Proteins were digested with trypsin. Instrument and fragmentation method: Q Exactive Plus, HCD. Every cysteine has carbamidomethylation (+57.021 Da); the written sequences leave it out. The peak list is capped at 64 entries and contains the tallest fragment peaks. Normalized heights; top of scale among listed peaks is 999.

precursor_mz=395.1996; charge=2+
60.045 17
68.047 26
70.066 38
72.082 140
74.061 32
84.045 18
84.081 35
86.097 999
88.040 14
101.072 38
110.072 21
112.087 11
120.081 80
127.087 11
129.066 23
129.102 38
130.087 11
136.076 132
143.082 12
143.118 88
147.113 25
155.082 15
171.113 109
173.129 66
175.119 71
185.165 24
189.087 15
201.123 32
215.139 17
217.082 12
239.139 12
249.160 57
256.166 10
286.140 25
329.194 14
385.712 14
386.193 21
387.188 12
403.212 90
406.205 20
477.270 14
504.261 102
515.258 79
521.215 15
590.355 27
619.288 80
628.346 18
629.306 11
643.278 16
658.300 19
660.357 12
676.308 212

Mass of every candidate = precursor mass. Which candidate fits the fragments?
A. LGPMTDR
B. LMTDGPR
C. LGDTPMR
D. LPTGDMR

C = LGDTPMR. Tally of matched b and y ions: 4 for A, 3 for B, 8 for C and 2 for D.

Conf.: 95%
Annotated peaks:
175.12	y1
403.21	y3
504.26	y4
619.29	y5
676.31	y6
171.11	b2
286.14	b3
387.19	b4
658.30	y6-H2O
143.12	a2
386.19	parent-H2O++
189.09	int. DT-CO
217.08	int. DT
70.07	imm. P
74.06	imm. T
86.10	imm. L/I
88.04	imm. D
112.09	imm. R-NH3